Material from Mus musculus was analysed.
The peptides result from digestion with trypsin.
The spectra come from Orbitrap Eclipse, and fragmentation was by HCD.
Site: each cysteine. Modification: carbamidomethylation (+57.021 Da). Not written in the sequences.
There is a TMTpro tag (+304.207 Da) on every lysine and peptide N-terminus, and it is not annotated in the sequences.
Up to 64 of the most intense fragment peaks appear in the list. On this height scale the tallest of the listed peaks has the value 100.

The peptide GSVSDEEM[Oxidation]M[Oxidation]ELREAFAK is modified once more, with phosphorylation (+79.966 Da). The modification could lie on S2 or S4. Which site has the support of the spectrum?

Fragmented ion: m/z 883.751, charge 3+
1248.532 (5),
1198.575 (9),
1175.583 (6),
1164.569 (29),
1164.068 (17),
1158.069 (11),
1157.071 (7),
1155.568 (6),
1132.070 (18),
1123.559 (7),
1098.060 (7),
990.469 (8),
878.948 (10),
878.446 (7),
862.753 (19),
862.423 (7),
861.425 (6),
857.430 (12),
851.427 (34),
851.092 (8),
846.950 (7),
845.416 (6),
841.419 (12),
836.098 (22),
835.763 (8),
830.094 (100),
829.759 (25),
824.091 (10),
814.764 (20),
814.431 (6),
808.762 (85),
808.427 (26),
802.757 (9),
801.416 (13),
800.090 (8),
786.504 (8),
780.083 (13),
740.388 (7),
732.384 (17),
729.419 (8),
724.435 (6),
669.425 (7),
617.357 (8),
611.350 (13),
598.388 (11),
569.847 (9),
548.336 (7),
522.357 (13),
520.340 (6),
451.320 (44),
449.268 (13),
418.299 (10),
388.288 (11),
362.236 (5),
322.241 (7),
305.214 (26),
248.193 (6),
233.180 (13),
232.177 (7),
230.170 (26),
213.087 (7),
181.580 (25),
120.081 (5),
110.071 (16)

ion(s): b2 at 449.268 and b3 at 548.336 | fits: S4 | does not fit: S2. The modification lies on S4, hence GSVS[Phospho]DEEM[Oxidation]M[Oxidation]ELREAFAK.

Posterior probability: 0.99
Fragment ions: 120.081 imm. F; 305.214 intact tag; 362.236 b1; 449.268 b2; 451.320 y1; 520.340 a3; 522.357 y2; 548.336 b3; 569.847 y7++; 617.357 b4-H3PO4; 669.425 y3; 732.384 b5-H3PO4; 851.092 prec-H3PO4+++; 861.425 b6-H3PO4; 862.423 prec-CH4SO+++; 862.753 prec-CH4SO+++ isotope; 990.469 b7-H3PO4